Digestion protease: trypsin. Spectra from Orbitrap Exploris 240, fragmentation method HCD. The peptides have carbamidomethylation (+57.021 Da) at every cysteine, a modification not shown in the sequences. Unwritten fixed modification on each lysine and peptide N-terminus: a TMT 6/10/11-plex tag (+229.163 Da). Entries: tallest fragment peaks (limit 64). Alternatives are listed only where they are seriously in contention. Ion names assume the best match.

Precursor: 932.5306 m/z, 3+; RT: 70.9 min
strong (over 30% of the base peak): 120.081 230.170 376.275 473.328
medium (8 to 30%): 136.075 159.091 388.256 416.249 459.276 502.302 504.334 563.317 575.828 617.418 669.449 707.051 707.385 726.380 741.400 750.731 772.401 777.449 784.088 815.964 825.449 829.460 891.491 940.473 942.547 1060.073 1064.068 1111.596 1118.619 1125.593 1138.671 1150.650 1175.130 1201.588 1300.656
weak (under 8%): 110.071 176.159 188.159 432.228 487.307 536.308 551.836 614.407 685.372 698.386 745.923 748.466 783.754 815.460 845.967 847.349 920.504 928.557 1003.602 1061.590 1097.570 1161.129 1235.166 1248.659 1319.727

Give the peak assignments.
120.081 is F immonium, 136.075 is Y immonium, 159.091 is W immonium, 230.170 is intact tag, 376.275 is y1+, 388.256 is a1+, 416.249 is b1+, 473.328 is y2+, 563.317 is b2+, 669.449 is y4+, 698.386 is a3+, 726.380 is b3+, 748.466 is y10++, 825.449 is b4+, 829.460 is b10++, 928.557 is y14++, 940.473 is b5+, 942.547 is y7+, 1064.068 is b15++, 1138.671 is y9+, 1201.588 is b8+, 1300.656 is b9+

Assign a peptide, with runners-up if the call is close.
- WFYVDFGGVKPVGSEPVPK, probability 99%
Probable co-eluting peptide: SDFVKDYPRPIMPNMVFIGGINCLQK (4+), giving 432.228 is b2+, 504.334 is y2+, 617.418 is y3+, 777.449 is y4+, 891.491 is y5+, 1061.590 is y7+, 1118.619 is y8+, 1150.650 is b6+